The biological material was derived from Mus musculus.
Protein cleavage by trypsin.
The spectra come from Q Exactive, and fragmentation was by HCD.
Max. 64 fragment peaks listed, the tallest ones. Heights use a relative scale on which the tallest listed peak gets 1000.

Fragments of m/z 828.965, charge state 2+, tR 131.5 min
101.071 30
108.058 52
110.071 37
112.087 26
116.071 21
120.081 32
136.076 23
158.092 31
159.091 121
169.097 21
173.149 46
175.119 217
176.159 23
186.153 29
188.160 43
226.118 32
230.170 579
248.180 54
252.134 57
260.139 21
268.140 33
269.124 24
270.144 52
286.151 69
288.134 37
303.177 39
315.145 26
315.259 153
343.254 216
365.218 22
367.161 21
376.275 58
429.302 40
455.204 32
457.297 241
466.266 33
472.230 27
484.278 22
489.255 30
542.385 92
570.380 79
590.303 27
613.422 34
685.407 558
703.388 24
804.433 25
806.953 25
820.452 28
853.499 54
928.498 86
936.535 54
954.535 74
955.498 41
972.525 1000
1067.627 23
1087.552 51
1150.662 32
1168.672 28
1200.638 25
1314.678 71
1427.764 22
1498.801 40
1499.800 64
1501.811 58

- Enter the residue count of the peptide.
  Residues: 12.

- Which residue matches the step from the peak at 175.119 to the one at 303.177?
  Subtraction gives 128.058, which matches the residue mass of glutamine (Q) (128.059).

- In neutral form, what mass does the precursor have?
  (m/z − 1.00728) × 2 = 1655.915 Da.

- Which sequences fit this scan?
  #1 [TMT6plex]-LNIDPATITWQR | very high, 99%

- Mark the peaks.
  [(175.119, "y1"), (303.177, "y2"), (489.255, "y3"), (590.303, "y4"), (703.388, "y5"), (804.433, "y6"), (972.525, "y8"), (1087.552, "y9"), (1200.638, "y10"), (1314.678, "y11"), (343.254, "b1"), (457.297, "b2"), (570.380, "b3"), (685.407, "b4"), (853.499, "b6"), (1067.627, "b8"), (1168.672, "b9"), (158.092, "y1-NH3"), (286.151, "y2-NH3"), (472.230, "y3-NH3"), (955.498, "y8-NH3"), (936.535, "b7-H2O"), (1150.662, "b9-H2O"), (315.259, "a1"), (429.302, "a2"), (542.385, "a3"), (820.452, "prec-NH3^2"), (169.097, "internal PA"), (252.134, "internal PAT-H2O"), (260.139, "internal TW-CO"), (270.144, "internal PAT"), (288.134, "internal TW"), (315.145, "internal WQ"), (484.278, "internal PATIT"), (101.071, "immonium Q"), (112.087, "immonium R-NH3"), (159.091, "immonium W"), (230.170, "whole tag")]

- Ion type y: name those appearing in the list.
  y1, y2, y3, y4, y5, y6, y8, y9, y10 and y11.

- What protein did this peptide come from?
  Monofunctional C1-tetrahydrofolate synthase, mitochondrial (Mthfd1l, Q3V3R1), residues 563 to 574.